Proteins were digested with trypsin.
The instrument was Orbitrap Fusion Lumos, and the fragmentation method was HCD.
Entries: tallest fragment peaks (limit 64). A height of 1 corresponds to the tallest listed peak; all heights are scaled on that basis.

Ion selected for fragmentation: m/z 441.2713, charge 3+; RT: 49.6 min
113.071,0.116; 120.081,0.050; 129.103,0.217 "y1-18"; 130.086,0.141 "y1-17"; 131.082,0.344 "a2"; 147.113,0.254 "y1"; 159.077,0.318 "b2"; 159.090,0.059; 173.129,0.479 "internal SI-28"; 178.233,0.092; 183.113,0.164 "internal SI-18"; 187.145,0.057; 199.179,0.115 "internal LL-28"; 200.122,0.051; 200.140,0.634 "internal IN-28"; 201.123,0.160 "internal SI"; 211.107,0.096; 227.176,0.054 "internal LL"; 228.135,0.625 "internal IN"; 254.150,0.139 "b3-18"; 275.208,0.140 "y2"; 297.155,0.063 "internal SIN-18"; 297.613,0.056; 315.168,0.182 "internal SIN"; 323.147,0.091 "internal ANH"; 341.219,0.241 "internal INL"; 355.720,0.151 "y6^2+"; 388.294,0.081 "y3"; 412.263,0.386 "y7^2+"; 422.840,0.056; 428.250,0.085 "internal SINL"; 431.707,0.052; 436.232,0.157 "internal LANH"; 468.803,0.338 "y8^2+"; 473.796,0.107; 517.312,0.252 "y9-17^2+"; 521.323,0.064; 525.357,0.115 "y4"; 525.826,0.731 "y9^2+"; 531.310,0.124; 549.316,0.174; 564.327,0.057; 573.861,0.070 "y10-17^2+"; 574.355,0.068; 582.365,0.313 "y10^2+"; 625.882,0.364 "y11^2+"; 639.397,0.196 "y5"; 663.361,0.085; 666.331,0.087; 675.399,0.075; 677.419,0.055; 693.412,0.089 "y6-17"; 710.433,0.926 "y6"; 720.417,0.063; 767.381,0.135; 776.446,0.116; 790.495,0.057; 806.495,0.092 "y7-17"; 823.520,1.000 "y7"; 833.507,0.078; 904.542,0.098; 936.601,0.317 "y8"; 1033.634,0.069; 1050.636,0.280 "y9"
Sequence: ASINLLANHLKK [very strong, 99%]
Elemental formula: C59H104N18O16
Intensity explained: 82%
Bond coverage: 11 of 11
Neutral mass: 1320.792 Da
Order not shown by the fragments: none